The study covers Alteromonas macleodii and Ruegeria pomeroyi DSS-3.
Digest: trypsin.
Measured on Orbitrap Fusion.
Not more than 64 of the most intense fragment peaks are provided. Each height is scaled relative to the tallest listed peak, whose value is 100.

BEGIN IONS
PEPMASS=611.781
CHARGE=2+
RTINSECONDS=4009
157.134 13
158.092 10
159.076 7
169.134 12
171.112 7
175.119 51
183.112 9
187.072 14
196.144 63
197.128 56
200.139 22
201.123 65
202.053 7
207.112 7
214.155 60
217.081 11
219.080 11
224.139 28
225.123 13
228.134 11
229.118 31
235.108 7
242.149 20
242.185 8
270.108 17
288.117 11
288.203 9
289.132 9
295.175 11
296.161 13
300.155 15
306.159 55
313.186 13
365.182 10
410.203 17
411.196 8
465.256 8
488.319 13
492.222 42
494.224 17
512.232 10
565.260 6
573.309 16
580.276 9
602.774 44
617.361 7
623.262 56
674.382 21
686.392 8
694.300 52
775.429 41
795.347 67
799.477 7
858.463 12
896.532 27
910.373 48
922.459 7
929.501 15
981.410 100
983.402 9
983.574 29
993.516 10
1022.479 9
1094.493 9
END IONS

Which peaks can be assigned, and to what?
175.119 [y1] | 306.159 [y2] | 492.222 [y4] | 623.262 [y5] | 694.300 [y6] | 795.347 [y7] | 910.373 [y8] | 981.410 [y9] | 1094.493 [y10] | 242.149 [b2] | 313.186 [b3] | 158.092 [y1-NH3] | 289.132 [y2-NH3] | 224.139 [b2-H2O] | 225.123 [b2-NH3] | 295.175 [b3-H2O] | 296.161 [b3-NH3] | 410.203 [b4-H2O] | 512.232 [b5-NH3] | 214.155 [a2] | 602.774 [parent-H2O++] | 159.076 [internal-AD-CO] | 187.072 [internal-AD] | 217.081 [internal-DT] | 270.108 [internal-ADT-H2O] | 288.117 [internal-ADT] | 300.155 [internal-LAD]

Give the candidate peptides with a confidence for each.
QLADTAMGEMR
ID confidence: 99%
Lower-ranked matches: nothing close

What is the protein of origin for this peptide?
Transporter, AcrB/AcrD/AcrF family (SPO0921, Q5LUY1, Ruegeria pomeroyi), residues 674 to 684.

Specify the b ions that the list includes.
b2 and b3.